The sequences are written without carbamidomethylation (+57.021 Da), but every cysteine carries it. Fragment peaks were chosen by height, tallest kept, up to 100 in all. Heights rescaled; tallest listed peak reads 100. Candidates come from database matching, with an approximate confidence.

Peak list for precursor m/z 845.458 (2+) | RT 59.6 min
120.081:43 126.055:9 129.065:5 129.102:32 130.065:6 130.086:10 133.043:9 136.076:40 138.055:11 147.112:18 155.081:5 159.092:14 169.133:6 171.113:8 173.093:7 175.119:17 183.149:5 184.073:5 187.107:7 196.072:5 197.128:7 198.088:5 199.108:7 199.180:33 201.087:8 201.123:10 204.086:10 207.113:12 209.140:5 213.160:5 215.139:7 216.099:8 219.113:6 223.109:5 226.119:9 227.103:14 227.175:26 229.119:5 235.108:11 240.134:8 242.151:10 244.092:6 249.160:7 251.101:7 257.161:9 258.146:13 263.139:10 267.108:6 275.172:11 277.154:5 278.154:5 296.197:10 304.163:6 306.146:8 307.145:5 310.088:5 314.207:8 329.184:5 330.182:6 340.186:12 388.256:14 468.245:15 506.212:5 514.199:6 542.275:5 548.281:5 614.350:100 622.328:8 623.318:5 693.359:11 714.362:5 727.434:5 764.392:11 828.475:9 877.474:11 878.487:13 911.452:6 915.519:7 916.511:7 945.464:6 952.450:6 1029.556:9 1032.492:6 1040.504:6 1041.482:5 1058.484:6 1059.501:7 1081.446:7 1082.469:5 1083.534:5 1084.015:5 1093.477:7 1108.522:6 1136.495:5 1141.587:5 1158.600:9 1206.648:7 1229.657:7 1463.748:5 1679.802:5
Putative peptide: LLSFAENSTIPEIQK
Assignment confidence: high, 99%
Modified residues: none
Elemental formula: C76H124N18O25
Share of listed intensity explained: 42%
Bond coverage: 11 of 14
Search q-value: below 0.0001
Order taken from the database: F4-A5, P11-E12
Assignments: {"120.081": "imm. F", "129.102": "y1-H2O+", "130.086": "y1-NH3+", "147.112": "y1+", "199.180": "a2+", "227.175": "b2+", "257.161": "y2-H2O+", "258.146": "y2-NH3+", "275.172": "y2+", "296.197": "b3-H2O+", "306.146": "internal SFA", "314.207": "b3+", "340.186": "internal IPE", "388.256": "y3+", "468.245": "internal PEIQ", "614.350": "y5+", "727.434": "y6+", "828.475": "y7+", "915.519": "y8+", "945.464": "b9-H2O+", "1029.556": "y9+", "1158.600": "y10+", "1463.748": "y13+"}

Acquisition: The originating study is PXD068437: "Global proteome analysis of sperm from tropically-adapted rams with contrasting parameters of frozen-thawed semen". The analysed material came from Ovis aries. Experimental condition: strain: hair sheep. The digesting enzyme was trypsin. The mass spectrometer was Q Exactive Plus.